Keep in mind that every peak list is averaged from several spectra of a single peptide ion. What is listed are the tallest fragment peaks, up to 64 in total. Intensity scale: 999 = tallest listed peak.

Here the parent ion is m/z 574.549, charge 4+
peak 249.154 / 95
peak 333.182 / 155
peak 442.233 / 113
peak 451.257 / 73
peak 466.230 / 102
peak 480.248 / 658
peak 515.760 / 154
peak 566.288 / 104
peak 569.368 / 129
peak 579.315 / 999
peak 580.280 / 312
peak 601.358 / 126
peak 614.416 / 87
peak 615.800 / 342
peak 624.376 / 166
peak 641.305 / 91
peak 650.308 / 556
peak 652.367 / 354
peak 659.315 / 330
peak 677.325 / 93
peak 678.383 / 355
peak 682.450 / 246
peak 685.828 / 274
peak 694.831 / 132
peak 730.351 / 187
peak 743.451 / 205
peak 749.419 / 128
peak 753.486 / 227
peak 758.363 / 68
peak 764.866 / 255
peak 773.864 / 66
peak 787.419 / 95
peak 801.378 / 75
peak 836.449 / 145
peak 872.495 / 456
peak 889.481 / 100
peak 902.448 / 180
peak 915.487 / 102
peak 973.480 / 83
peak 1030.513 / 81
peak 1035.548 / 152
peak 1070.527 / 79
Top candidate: VLTHVHDLDEASAASAVVFASR
Reliability: 0.99
Other possibilities: -
Modifications: none | Formula: C100H159N29O33 | Bonds covered: 13 of 21
Explained peaks: y3 (333.182) | b4 (451.257) | y4 (480.248) | b9^2+ (515.760) | y5 (579.315) | b10^2+ (580.280) | b11^2+ (615.800) | b12-18^2+ (650.308) | b12^2+ (659.315) | y6 (678.383) | b13-18^2+ (685.828) | b13^2+ (694.831) | b14^2+ (730.351) | y7 (749.419) | b15-18^2+ (764.866) | b15^2+ (773.864) | y8 (836.449) | y9-18 (889.481) | b8 (915.487) | b9 (1030.513)

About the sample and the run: The sample originates from Zea mays. Fragmentation type: CID.